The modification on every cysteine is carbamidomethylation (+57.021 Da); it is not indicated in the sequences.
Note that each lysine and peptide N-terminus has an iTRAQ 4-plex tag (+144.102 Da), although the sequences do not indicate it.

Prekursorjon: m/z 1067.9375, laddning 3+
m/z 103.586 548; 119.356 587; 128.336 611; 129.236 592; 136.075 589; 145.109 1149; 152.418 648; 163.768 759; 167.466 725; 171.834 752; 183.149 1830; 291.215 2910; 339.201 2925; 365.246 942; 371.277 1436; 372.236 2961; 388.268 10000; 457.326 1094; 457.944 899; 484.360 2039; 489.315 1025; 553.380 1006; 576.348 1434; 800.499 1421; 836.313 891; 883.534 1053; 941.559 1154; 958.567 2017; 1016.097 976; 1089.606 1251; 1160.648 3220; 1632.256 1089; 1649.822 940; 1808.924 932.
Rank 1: ILLSQTTGMAIPLQASSLDDISLLSTPK
Estimated probability: 0.90
Lower-ranked matches: none found
PTMs: only the fixed ones
Elemental formula: C136[13C]6H245N33[15N]2O45S
Error: +2.7 ppm
Intensity explained: 63%
Bonds covered: 10 of 27
Fragment assignments:
- intact tag, 145.109
- y1, 291.215
- internal PLQ, 339.201
- b2, 371.277
- y2, 388.268
- b3, 484.360
- y3, 489.315
- b4-H2O, 553.380
- y4, 576.348
- b6, 800.499
- b7-H2O, 883.534
- b8, 958.567
- b9, 1089.606
- b10, 1160.648

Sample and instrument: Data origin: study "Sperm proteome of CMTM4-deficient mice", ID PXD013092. Sample from Mus musculus. Sample conditions: material: sperm; itraq mix: Cmtm4 knockout and wild type. Digestion of the proteins employed trypsin. Acquired on Q Exactive.